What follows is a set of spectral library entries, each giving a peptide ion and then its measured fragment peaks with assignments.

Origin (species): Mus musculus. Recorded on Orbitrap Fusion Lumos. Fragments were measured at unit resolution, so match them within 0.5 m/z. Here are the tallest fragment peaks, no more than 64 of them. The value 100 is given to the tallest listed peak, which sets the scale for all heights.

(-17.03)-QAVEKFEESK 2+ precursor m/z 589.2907
129.07   100 [y1-H2O]; 130.10   50; 136.05   51; 147.07   36 [y1]; 159.01   53
170.15   10; 175.13   29; 183.22   11; 185.18   13; 187.10   43
195.09   22; 199.18   12; 201.12   13; 213.09   10; 216.13   16 [y2-H2O]
217.05   12; 219.19   15; 229.14   12; 230.17   14; 234.15   48 [y2]
235.14   10; 240.15   29; 242.18   14; 243.12   13; 244.01   15
254.07   17 [a3]; 258.22   15; 259.12   10; 277.05   11; 282.13   15 [b3]
284.04   11; 288.18   16; 315.11   10; 322.12   10; 333.18   16
338.04   11; 345.11   14; 363.19   11 [y3]; 369.21   10; 376.21   12
380.30   11; 382.17   10; 405.20   14; 425.04   11; 426.12   10
474.31   11; 492.31   22 [y4]; 496.14   10; 499.47   25; 501.93   14
533.11   12; 534.25   20; 546.24   12; 564.26   14; 582.28   12
639.33   35 [y5]; 640.28   17 [y5 isotope]; 646.29   27; 647.20   15; 653.23   12
663.12   14; 767.31   22 [y6]; 834.32   12; 920.32   13
ID confidence: 0.99

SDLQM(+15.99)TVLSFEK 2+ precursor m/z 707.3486
129.13   71 [y1-H2O]; 130.15   59; 136.07   55; 147.08   33 [y1]; 157.08   32
159.11   30; 169.17   28; 173.11   34; 175.10   100 [a2]; 183.11   39
187.11   38; 197.17   47; 199.29   26; 200.13   42; 201.15   62
203.10   32 [b2]; 207.15   22; 211.16   28; 212.19   24; 213.21   29
214.15   22; 215.20   33; 217.14   26; 235.08   29; 240.15   30
242.17   42; 243.13   28; 244.15   32; 249.14   35; 258.18   48
276.28   35; 277.07   28; 285.07   37; 288.17   29 [a3]; 296.15   23
298.20   22; 300.08   23; 316.05   25 [b3]; 342.17   28; 353.38   25
360.03   28; 383.27   25; 385.21   23; 412.29   30 [y7^2+]; 423.08   34 [y3]
426.21   25 [b4-H2O]; 440.29   30; 441.28   24; 459.13   36; 464.17   24
487.20   24; 510.22   83 [y4]; 518.25   33; 556.12   24; 557.23   22
576.13   24; 623.27   57 [y5]; 689.16   22; 717.35   23; 718.26   23
722.17   40 [y6]; 823.36   42 [y7]; 906.49   37; 970.59   23
ID confidence: 0.99